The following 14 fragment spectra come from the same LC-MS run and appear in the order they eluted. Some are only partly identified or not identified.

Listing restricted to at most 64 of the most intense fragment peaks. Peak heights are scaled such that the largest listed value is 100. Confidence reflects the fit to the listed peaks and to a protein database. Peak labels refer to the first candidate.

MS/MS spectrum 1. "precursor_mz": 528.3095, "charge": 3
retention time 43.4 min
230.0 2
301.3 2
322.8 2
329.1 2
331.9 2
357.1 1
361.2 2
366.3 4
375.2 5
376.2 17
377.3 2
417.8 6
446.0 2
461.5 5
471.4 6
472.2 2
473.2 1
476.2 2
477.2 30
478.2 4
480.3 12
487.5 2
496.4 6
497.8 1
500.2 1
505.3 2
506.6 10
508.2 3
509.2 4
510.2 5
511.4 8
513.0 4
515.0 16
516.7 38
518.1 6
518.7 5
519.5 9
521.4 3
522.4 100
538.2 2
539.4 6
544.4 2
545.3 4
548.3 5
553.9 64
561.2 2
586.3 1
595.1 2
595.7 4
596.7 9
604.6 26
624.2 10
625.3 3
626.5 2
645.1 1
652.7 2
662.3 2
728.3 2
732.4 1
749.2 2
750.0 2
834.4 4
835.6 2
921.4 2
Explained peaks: 376.2 -> y(1), 477.2 -> y(2), 548.3 -> y(3), 662.3 -> y(4), 375.2 -> y(5)++, 480.3 -> y(7)++, 624.2 -> b(6), 361.2 -> b(7)++, 834.4 -> b(8), 417.8 -> b(8)++, 921.4 -> b(9), 553.9 -> b(11)++, 604.6 -> b(12)++, 508.2 -> b(5)-NH3, 522.4 -> parent-H2O+++, 377.3 -> y(1) M+1, 478.2 -> y(2) M+1, 625.3 -> b(6) M+1, 835.6 -> b(8) M+1
Candidate peptides:
1. SSRPPVPISNATK(+229.16) | very high
Precursor error: +1.6 ppm

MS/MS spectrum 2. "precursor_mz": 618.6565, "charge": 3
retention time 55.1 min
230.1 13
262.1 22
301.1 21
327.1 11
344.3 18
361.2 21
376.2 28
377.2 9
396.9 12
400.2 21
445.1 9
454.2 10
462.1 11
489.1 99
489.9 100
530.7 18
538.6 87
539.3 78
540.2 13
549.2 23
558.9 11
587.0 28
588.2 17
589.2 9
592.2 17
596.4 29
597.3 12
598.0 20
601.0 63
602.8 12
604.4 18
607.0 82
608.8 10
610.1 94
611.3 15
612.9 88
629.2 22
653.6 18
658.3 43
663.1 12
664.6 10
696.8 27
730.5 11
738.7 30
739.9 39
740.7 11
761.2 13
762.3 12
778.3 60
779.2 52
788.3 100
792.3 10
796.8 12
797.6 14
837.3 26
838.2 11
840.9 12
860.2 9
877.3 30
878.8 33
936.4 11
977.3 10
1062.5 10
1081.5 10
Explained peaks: 262.1 -> y(2), 361.2 -> y(3), 462.1 -> y(4), 549.2 -> y(5), 663.1 -> y(6), 778.3 -> y(7), 877.3 -> y(8), 1062.5 -> y(10), 629.2 -> b(4), 792.3 -> b(5), 977.3 -> b(7), 489.1 -> b(7)++, 538.6 -> b(8)++, 596.4 -> b(9)++, 653.6 -> b(10)++, 696.8 -> b(11)++, 796.8 -> b(13)++, 445.1 -> y(4)-NH3
Candidate peptides:
1. (+229.16)-QVTAYNAVN(+0.98)NSTVSR | moderate
2. (+229.16)-QVTAYNAVNN(+0.98)STVSR | very low
Same sequence; the site is what is uncertain.

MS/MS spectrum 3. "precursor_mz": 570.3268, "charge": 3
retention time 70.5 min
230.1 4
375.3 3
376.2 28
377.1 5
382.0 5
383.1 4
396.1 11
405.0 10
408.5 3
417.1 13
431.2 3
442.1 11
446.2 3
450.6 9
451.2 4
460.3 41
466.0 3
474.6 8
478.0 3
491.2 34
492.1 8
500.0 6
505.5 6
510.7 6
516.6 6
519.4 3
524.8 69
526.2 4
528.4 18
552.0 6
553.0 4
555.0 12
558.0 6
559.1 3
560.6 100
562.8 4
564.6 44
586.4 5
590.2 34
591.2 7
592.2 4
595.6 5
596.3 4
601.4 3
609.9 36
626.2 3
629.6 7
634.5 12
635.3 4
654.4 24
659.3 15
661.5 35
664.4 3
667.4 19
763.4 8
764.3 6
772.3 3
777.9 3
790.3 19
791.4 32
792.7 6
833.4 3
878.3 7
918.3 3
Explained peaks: 376.2 -> y(1), 491.2 -> y(2), 590.2 -> y(3), 661.5 -> y(4), 790.3 -> y(5), 528.4 -> y(7)++, 634.5 -> y(9)++, 442.1 -> b(2), 654.4 -> b(4), 791.4 -> b(5), 460.3 -> b(6)++, 524.8 -> b(7)++, 560.6 -> b(8)++, 609.9 -> b(9)++, 667.4 -> b(10)++, 772.3 -> y(5)-H2O, 396.1 -> b(5)++ or y(5)++, 377.1 -> y(1) M+1, 492.1 -> y(2) M+1, 591.2 -> y(3) M+1
Candidate peptides:
1. (+229.16)-PDLVHQEAVDK(+229.16) | very high
Precursor error: +1.4 ppm; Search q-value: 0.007

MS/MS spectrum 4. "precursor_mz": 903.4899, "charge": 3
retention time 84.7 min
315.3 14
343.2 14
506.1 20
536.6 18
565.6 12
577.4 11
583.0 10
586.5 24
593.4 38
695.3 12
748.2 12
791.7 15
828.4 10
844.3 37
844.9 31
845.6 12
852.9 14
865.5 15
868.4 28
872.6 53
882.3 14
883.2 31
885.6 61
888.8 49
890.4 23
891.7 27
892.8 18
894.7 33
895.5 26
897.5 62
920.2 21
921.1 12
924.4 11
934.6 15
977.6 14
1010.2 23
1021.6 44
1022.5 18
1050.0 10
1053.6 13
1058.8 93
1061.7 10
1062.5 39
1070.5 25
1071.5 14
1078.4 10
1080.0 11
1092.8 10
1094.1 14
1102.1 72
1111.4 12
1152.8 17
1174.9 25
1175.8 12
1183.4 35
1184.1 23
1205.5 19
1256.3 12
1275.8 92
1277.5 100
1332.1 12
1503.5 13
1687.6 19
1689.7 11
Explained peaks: 586.5 -> y(3), 1070.5 -> y(8), 844.3 -> y(15)++, 894.7 -> y(16)++, 1010.2 -> y(18)++, 1058.8 -> y(19)++, 1102.1 -> y(20)++, 1183.4 -> y(21)++, 343.2 -> b(1), 593.4 -> b(3), 791.7 -> b(5), 1021.6 -> b(7), 1205.5 -> b(9), 868.4 -> b(15)++, 1062.5 -> b(19)++, 1174.9 -> y(21)-H2O++, 315.3 -> a(1), 897.5 -> parent-H2O+++, 1022.5 -> b(7) M+1, 1071.5 -> y(8) M+1
Candidate peptides:
1. (+229.16)-LYSPTETPSGSSTTPSSGRPLK(+229.16) | high
Precursor error: +1.6 ppm; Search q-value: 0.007

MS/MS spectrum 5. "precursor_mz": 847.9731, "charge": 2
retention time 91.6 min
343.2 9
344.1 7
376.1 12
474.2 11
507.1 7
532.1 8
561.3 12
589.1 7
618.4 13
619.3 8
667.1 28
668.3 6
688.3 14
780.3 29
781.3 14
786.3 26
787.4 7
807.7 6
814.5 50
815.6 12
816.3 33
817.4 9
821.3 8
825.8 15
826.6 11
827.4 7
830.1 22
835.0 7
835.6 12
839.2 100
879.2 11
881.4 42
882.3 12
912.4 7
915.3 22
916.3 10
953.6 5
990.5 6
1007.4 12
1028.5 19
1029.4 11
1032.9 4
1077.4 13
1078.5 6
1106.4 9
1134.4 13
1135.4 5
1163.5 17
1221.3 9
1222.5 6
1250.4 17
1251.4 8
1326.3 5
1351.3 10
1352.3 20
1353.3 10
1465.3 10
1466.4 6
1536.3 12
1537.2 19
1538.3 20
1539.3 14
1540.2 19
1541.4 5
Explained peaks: 376.1 -> y(1), 507.1 -> y(2), 667.1 -> y(3), 780.3 -> y(4), 879.2 -> y(5), 1007.4 -> y(6), 1106.4 -> y(7), 1163.5 -> y(8), 1250.4 -> y(9), 532.1 -> b(3), 589.1 -> b(4), 688.3 -> b(5), 816.3 -> b(6), 915.3 -> b(7), 1028.5 -> b(8), 990.5 -> y(6)-NH3, 561.3 -> a(4), 839.2 -> parent-H2O++, 668.3 -> y(3) M+1, 781.3 -> y(4) M+1, 817.4 -> b(6) M+1, 916.3 -> b(7) M+1, 1029.4 -> b(8) M+1, 1251.4 -> y(9) M+1
Candidate peptides:
1. (+229.16)-NTSGVQVIC(+57.02)MK(+229.16) | very high
Precursor error: +3.3 ppm; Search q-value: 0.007

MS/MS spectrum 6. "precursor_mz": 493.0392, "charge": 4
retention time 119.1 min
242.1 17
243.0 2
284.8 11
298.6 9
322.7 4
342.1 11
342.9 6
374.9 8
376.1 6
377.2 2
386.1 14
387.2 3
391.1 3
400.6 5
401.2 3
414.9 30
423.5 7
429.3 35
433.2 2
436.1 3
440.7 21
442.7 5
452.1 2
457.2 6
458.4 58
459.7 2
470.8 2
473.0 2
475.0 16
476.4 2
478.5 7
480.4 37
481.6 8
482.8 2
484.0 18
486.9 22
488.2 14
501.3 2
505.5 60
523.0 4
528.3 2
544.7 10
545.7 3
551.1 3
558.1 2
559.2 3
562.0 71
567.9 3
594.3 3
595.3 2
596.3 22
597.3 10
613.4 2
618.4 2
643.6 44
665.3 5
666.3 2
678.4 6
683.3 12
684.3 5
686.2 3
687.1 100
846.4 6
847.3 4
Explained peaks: 433.2 -> y(2), 440.7 -> y(6)++, 505.5 -> y(7)++, 562.0 -> y(8)++, 374.9 -> y(8)+++, 643.6 -> y(9)++, 429.3 -> y(9)+++, 687.1 -> y(10)++, 458.4 -> y(10)+++, 386.1 -> b(2), 242.1 -> b(3)++, 596.3 -> b(4), 298.6 -> b(4)++, 683.3 -> b(5), 342.1 -> b(5)++, 846.4 -> b(6), 480.4 -> b(7)++, 544.7 -> b(8)++, 665.3 -> b(5)-H2O, 488.2 -> parent-H2O++++, 387.2 -> b(2) M+1, 597.3 -> b(4) M+1, 666.3 -> b(5)-H2O M+1, 684.3 -> b(5) M+1, 847.3 -> b(6) M+1
Candidate peptides:
1. (+229.16)-GVPISYLEVHPNGK(+229.16) with an M+1 precursor | very high
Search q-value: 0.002; Source protein: Jouberin (Ahi1, Q8K3E5); Residues: 650-663

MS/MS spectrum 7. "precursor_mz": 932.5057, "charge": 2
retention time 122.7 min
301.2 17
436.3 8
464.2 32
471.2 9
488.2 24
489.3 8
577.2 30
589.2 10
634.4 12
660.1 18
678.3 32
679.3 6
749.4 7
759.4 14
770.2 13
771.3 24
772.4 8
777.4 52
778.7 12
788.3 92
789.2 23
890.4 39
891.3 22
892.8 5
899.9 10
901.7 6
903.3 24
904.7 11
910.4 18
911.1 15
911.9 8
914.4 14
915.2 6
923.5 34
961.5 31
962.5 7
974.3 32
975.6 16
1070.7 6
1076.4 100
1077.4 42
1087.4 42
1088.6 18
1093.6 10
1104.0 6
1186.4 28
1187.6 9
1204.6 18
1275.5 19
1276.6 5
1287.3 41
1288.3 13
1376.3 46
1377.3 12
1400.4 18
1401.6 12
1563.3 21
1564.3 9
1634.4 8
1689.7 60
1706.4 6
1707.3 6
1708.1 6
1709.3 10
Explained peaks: 488.2 -> y(4), 589.2 -> y(5), 660.1 -> y(6), 788.3 -> y(7), 903.3 -> y(8), 974.3 -> y(9), 1087.4 -> y(10), 1186.4 -> y(11), 1287.3 -> y(12), 301.2 -> b(1), 464.2 -> b(2), 577.2 -> b(3), 678.3 -> b(4), 777.4 -> b(5), 890.4 -> b(6), 961.5 -> b(7), 1076.4 -> b(8), 1204.6 -> b(9), 1275.5 -> b(10), 1689.7 -> b(14), 770.2 -> y(7)-H2O, 771.3 -> y(7)-NH3, 759.4 -> b(5)-H2O, 749.4 -> a(5), 923.5 -> parent-H2O++, 489.3 -> y(4) M+1, 679.3 -> b(4) M+1, 772.4 -> y(7)-NH3 M+1, 789.2 -> y(7) M+1, 891.3 -> b(6) M+1, 962.5 -> b(7) M+1, 1077.4 -> b(8) M+1, 1088.6 -> y(10) M+1, 1187.6 -> y(11) M+1, 1276.6 -> b(10) M+1, 1288.3 -> y(12) M+1
Candidate peptides:
1. (+229.16)-AYLTVLADQATPTN(+0.98)R | very high
Precursor error: +1.5 ppm; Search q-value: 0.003

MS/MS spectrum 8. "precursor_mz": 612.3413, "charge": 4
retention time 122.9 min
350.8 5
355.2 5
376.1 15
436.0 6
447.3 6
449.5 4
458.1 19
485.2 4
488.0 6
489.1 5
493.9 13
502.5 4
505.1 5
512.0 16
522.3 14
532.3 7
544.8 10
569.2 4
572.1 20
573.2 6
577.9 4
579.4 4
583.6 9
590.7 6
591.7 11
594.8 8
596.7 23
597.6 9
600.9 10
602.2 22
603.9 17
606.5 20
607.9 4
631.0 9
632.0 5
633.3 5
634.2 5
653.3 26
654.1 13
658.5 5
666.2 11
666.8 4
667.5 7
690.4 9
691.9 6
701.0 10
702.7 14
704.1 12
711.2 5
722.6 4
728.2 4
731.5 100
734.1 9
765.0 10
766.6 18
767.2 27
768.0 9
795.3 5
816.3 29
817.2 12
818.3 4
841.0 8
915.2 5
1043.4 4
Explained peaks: 458.1 -> y(9)++, 522.3 -> y(10)++, 572.1 -> y(11)++, 702.7 -> b(8)++, 766.6 -> b(9)++, 816.3 -> y(8) or b(10)++
Candidate peptides:
1. (+229.16)-EEEK(+229.16)DTNVQVLMVLGAGR | very low
2. (+229.16)-DLRGGEEGQGEVK(+229.16)AGEK(+229.16) | very low
The evidence is split between these peptides.

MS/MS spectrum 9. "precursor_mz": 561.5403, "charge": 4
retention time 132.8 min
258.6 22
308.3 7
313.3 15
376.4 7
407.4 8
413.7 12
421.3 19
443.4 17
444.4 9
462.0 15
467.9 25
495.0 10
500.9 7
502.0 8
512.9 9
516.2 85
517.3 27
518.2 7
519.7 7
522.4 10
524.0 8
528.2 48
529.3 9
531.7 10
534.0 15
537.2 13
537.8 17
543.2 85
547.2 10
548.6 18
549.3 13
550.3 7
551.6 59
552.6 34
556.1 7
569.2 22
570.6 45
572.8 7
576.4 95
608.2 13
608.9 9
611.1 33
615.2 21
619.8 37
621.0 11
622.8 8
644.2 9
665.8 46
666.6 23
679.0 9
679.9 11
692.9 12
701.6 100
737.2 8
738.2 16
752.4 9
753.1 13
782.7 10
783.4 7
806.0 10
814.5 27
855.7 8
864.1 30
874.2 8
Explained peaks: 516.2 -> y(4), 615.2 -> y(5), 308.3 -> y(5)++, 421.3 -> y(7)++, 543.2 -> y(9)++, 528.2 -> b(3), 738.2 -> b(5), 644.2 -> b(10)++, 701.6 -> b(11)++, 814.5 -> b(13)++, 864.1 -> b(14)++, 517.3 -> y(4) M+1, 529.3 -> b(3) M+1
Candidate peptides:
1. (+229.16)-ANIPIM(+15.99)DTGENPEVPFPR with an M+1 precursor | moderate

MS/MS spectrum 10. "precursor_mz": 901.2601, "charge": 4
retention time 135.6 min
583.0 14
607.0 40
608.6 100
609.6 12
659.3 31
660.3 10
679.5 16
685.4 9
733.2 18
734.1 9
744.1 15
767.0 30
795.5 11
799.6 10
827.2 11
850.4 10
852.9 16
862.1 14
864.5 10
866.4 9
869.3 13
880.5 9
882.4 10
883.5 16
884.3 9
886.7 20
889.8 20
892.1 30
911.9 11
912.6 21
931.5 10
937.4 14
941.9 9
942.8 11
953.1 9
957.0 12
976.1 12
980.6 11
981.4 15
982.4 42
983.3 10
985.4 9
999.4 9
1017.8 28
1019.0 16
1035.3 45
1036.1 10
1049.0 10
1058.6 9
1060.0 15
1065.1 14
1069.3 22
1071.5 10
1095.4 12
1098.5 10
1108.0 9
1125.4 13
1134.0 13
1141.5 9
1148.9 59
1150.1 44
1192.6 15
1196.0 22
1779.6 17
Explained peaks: 659.3 -> y(4), 607.0 -> y(7)++, 1098.5 -> y(14)++, 1148.9 -> y(15)++, 1192.6 -> y(16)++, 795.5 -> y(16)+++, 1071.5 -> b(8), 889.8 -> b(14)++, 660.3 -> y(4) M+1
Candidate peptides:
1. (+229.16)-SNPSEVVEFSTC(+57.02)PDK(+229.16)PGVPVK(+229.16)PSVK(+229.16) with an M+1 precursor | very high
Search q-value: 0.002; Source protein: Fibronectin type-III domain-containing protein 3A (Fndc3a, Q8BX90); Residues: 549-573

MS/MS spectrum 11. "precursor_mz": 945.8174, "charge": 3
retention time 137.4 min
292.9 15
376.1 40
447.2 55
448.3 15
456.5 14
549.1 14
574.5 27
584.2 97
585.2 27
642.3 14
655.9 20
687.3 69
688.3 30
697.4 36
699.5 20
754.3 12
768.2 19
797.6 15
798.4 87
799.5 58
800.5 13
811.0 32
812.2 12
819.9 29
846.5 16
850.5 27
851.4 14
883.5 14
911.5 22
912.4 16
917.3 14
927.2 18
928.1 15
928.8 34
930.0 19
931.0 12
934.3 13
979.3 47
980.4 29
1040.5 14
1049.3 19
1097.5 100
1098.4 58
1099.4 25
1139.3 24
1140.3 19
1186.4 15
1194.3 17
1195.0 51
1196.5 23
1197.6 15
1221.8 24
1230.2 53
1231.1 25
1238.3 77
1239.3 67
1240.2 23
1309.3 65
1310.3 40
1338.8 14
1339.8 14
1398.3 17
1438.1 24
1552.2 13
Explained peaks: 376.1 -> y(1), 447.2 -> y(2), 584.2 -> y(3), 292.9 -> y(3)++, 697.4 -> y(4), 798.4 -> y(5), 911.5 -> y(6), 1040.5 -> y(7), 1097.5 -> y(8), 549.1 -> y(8)++, 1196.5 -> y(9), 642.3 -> y(10)++, 699.5 -> y(11)++, 928.8 -> y(15)++, 687.3 -> b(4), 979.3 -> b(6), 1139.3 -> b(7), 1238.3 -> b(8), 1309.3 -> b(9), 819.9 -> b(12)++, 1195.0 -> b(19)++, 1230.2 -> b(20)++, 754.3 -> y(12)-H2O++, 811.0 -> b(12)-H2O++, 448.3 -> y(2) M+1, 585.2 -> y(3) M+1, 688.3 -> b(4) M+1, 799.5 -> y(5) M+1, 912.4 -> y(6) M+1, 980.4 -> b(6) M+1, 1098.4 -> y(8) M+1, 1140.3 -> b(7) M+1, 1197.6 -> y(9) M+1, 1239.3 -> b(8) M+1, 1310.3 -> b(9) M+1
Candidate peptides:
1. (+229.16)-DENVYEC(+57.02)VAQNSVGEITIHAK(+229.16) with an M+1 precursor | very low
2. (+229.16)-DENVYEC(+57.02)VAQ(+0.98)NSVGEITIHAK(+229.16) | very low
3. (+229.16)-DENVYEC(+57.02)VAQN(+0.98)SVGEITIHAK(+229.16) | very low
Source protein: Receptor-type tyrosine-protein phosphatase S (Ptprs, B0V2N1); Residues: 101-121

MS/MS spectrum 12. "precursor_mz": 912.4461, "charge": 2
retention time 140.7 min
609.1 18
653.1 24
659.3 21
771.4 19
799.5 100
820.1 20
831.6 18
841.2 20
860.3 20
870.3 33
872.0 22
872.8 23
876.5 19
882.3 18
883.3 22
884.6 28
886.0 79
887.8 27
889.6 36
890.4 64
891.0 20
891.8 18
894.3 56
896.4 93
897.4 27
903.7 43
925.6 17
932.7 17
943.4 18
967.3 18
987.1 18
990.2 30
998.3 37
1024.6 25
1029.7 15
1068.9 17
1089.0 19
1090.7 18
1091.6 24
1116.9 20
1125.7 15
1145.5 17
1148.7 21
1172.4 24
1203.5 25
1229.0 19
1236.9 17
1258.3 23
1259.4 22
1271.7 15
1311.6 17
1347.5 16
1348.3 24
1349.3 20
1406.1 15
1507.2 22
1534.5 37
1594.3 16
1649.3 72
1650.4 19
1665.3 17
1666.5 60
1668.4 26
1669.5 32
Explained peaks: 967.3 -> y(9), 1024.6 -> y(10), 1258.3 -> y(12), 799.5 -> b(5), 943.4 -> b(7), 1090.7 -> b(8), 771.4 -> a(5), 903.7 -> parent-NH3++, 1259.4 -> y(12) M+1
Candidate peptides:
1. (+229.16)-STFSFGSFSGLGEDR with an M+1 precursor | low

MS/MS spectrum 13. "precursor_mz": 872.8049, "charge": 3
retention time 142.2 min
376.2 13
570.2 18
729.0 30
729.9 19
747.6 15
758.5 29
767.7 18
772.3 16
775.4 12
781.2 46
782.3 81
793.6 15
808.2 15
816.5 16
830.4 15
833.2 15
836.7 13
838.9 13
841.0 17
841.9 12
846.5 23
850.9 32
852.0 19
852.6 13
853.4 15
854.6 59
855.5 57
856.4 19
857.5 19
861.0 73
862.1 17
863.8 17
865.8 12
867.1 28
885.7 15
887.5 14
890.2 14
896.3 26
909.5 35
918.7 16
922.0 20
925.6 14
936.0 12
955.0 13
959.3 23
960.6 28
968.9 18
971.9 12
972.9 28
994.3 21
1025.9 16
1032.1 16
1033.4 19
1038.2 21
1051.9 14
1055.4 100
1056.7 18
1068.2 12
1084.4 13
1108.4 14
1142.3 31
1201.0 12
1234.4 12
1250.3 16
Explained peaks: 1055.4 -> y(11), 1142.3 -> y(12), 747.6 -> y(15)++, 861.0 -> y(17)++, 570.2 -> b(3), 782.3 -> b(5), 994.3 -> b(7), 781.2 -> b(12)++, 830.4 -> y(8) or b(13)++
Candidate peptides:
1. (+229.16)-INLPDLVQQSHSPAGTPTEGLGR | very high
Precursor error: +2.2 ppm

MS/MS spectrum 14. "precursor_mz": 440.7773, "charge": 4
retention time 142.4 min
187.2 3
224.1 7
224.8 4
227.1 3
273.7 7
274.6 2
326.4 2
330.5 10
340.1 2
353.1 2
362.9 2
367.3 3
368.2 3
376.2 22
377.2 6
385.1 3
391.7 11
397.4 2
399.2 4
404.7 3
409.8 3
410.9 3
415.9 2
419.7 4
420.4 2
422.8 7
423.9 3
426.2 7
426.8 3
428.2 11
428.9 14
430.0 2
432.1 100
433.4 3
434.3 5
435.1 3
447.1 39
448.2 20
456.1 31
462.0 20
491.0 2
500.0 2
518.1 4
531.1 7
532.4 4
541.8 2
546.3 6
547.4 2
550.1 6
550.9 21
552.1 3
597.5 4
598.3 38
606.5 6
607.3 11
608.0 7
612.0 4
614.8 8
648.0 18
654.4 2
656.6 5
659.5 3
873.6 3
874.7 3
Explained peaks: 376.2 -> y(1), 447.1 -> y(2), 546.3 -> y(3), 531.1 -> b(3), 607.3 -> b(9)++, 428.2 -> b(6)-H2O++, 330.5 -> y(4)++ or b(4)++, 598.3 -> b(9)-H2O++ or b(9)-NH3++, 377.2 -> y(1) M+1, 547.4 -> y(3) M+1
Candidate peptides:
1. (+229.16)-STLQTLPEIVAK(+229.16) with an M+2 precursor | very high

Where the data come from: The study covers Homo sapiens and Mus musculus. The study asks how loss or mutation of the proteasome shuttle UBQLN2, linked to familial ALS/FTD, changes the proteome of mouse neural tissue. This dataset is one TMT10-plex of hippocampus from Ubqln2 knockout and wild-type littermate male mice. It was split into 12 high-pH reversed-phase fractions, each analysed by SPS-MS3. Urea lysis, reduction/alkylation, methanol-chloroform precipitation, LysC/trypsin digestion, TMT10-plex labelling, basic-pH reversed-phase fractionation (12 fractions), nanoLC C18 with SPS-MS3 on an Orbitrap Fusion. Sample details: material: hippocampus; tmt channels: Ubqln2 knockout and wild type littermates mixed; method: TMT10-plex SPS-MS3, Orbitrap Fusion; fraction: 12. Proteins were proteolysed with trypsin. Peptides were fragmented with CID. Fragment m/z values are accurate only to about 0.5.